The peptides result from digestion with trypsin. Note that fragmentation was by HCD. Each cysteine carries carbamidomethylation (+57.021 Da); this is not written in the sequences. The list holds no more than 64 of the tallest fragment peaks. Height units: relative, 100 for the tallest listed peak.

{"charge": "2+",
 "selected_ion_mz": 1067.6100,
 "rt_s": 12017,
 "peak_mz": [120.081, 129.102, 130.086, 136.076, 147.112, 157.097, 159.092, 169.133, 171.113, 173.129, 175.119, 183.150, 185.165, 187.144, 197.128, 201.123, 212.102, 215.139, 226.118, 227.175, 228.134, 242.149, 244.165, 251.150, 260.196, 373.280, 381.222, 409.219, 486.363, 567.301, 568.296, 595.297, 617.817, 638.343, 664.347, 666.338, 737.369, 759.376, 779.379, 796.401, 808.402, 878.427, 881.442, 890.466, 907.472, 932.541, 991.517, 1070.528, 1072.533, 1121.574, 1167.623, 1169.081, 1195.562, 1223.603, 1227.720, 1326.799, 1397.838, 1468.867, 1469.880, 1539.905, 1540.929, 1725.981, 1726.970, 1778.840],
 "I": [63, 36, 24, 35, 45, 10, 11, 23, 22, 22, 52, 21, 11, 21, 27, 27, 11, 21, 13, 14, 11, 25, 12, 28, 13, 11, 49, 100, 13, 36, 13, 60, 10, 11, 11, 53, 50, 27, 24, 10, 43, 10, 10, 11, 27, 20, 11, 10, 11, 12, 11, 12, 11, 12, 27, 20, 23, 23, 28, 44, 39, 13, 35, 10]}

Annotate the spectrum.
y1 147.112 | y2 260.196 | y3 373.280 | y4 486.363 | y11 1227.720 | y12 1326.799 | y13 1397.838 | y14 1468.867 | y15 1539.905 | y16 1725.981 | b4 409.219 | b5 595.297 | b6 666.338 | b7 737.369 | b8 808.402 | b9 907.472 | b12²⁺ 617.817 | y1-H2O 129.102 | y1-NH3 130.086 | b15-H2O²⁺ 759.376 | a3 244.165 | a4 381.222 | a5 567.301 | a6 638.343 | internal AV 171.113 | internal TL-CO 187.144 | internal TL-H2O 197.128 | internal TL 215.139 | internal LL 227.175 | internal AAV 242.149 | internal LH 251.150 | imm. W 159.092 | y14 isotope 1469.880

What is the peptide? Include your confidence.
SALHWAAAVNNVEATLLLLK
Estimated probability: 0.90